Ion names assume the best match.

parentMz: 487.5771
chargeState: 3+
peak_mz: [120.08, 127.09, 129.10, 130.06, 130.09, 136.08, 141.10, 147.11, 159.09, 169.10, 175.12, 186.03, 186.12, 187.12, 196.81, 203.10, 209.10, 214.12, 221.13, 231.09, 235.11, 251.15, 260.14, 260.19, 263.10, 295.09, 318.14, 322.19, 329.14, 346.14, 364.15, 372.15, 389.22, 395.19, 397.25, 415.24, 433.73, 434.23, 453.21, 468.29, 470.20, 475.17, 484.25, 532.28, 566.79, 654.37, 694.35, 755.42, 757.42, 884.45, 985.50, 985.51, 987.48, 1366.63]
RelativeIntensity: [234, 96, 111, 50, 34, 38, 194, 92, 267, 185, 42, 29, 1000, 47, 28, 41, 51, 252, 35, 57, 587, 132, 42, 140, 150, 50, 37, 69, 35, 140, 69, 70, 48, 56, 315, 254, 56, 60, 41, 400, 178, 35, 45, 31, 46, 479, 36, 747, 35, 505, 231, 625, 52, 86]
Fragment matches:
ion	m/z
y1	147.11
y2	260.19
y3	397.25
y4	468.29
y5	654.37
y6	755.42
y7	884.45
y8	985.51
y9++	566.79
b2	214.12
b3	329.14
y1-H2O	129.10
y1-NH3	130.09
y7-H2O++	433.73
y8-H2O++	484.25
a2	186.12
int AH	209.10
int DF-CO	235.11
int HL	251.15
int DF	263.10
int AHL	322.19
int DFT-H2O	346.14
int DFT	364.15
int WAH	395.19
imm F	120.08
imm W	159.09
y7-H2O++ isotope	434.23
Peptide matches: {"NVDFTETWAHLK": "99%"}
Modified residues: none; Formula: C67H97N17O20; Matched intensity: 76%; Observed mass: 1459.709 Da; Order not fixed by the main ion series: N1-V2

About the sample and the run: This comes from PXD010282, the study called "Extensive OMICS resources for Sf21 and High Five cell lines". Organisms in this study: Spodoptera frugiperda and Trichoplusia ni. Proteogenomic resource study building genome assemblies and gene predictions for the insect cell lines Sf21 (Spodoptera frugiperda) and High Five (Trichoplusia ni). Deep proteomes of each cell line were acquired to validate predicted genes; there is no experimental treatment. Sample details: strain: High Five; material: cells; extract: tryptic peptides, high pH reversed-phase prefractionated; method: MaxQuant Andromeda peak list, HCD FTMS. enzyme=trypsin. These are deconvoluted peaks, so an ion of higher charge, the precursor included, can appear at its 1+ m/z.